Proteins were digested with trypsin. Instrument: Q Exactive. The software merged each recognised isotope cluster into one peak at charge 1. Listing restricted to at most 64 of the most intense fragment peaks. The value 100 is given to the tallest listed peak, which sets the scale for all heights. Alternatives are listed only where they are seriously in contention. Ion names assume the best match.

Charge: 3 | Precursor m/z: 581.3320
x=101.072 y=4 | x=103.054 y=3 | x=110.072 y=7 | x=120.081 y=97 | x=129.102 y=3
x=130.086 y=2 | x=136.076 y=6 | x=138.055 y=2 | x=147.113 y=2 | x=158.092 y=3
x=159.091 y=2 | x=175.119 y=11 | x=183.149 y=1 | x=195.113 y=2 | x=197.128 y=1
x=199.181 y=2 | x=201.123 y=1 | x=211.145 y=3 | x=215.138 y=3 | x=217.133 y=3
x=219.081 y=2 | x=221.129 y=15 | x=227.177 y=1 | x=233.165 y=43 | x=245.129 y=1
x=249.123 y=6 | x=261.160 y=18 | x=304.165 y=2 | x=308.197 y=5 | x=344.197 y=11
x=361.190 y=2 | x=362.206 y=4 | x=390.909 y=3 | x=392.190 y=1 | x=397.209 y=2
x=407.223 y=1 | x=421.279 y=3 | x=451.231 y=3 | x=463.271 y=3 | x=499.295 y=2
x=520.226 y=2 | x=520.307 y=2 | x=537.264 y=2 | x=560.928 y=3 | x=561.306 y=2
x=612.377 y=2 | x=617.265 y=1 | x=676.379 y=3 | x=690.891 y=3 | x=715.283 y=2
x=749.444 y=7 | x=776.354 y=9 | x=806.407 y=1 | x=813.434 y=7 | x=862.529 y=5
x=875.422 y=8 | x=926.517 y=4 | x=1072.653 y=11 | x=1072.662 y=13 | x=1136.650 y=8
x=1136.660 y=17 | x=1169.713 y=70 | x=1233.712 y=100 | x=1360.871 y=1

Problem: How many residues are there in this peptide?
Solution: A total of 14 residues.

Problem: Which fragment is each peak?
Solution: 175.119 -> y1 +R; 676.379 -> y5; 813.434 -> y6 +H; 407.223 -> y6^2; 926.517 -> y7 +L; 520.307 -> y8^2 +I; 1136.660 -> y9 +P; 1233.712 -> y10 +P; 690.891 -> y11^2 +F; 261.160 -> b2 +FL; 362.206 -> b3 +T; 158.092 -> y1-NH3; 499.295 -> y4-CH4SO; 749.444 -> y6-CH4SO; 862.529 -> y7-CH4SO; 1072.662 -> y9-CH4SO; 1169.713 -> y10-CH4SO; 344.197 -> b3-H2O; 233.165 -> a2; 183.149 -> int. PI-CO; 195.113 -> int. PP; 197.128 -> int. LT-H2O; 199.181 -> int. IL-CO; 211.145 -> int. PI; 215.138 -> int. LT; 217.133 -> int. FP-CO; 221.129 -> int. TF-CO; 227.177 -> int. IL; 245.129 -> int. FP; 249.123 -> int. TF; 308.197 -> int. PPI; 421.279 -> int. PPIL; 101.072 -> imm Q; 110.072 -> imm H; 120.081 -> imm F

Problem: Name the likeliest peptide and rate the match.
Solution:
  FLTFPPILHLQLM[Oxidation]R 0.99